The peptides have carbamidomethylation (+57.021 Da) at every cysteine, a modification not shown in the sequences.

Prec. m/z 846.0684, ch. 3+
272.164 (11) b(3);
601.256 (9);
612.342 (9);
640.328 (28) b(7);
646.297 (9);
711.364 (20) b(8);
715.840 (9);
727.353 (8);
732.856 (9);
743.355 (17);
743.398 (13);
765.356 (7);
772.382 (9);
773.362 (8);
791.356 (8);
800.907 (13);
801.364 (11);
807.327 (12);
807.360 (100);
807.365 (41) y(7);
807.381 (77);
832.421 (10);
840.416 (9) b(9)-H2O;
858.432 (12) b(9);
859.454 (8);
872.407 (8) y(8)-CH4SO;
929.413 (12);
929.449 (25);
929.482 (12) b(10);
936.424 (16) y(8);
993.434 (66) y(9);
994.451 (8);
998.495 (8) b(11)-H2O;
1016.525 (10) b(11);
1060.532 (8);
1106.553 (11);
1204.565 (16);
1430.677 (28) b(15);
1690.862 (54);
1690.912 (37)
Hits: {"IASPDGVAFASIDGELGEPSEM[+15.9949]TAR": "90%"}
Modifications: oxidation on M22 | Molecular formula: C107H170N28O41S | Precursor mass error: +1.4 ppm | Observed mass: 2535.183 Da | Order not fixed by the main ion series: I1-S3, P4-V7, I12-E15, P19-R25

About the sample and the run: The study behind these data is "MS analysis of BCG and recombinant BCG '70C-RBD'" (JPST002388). Protease for the digest: trypsin. Instrument of acquisition: TripleTOF 5600.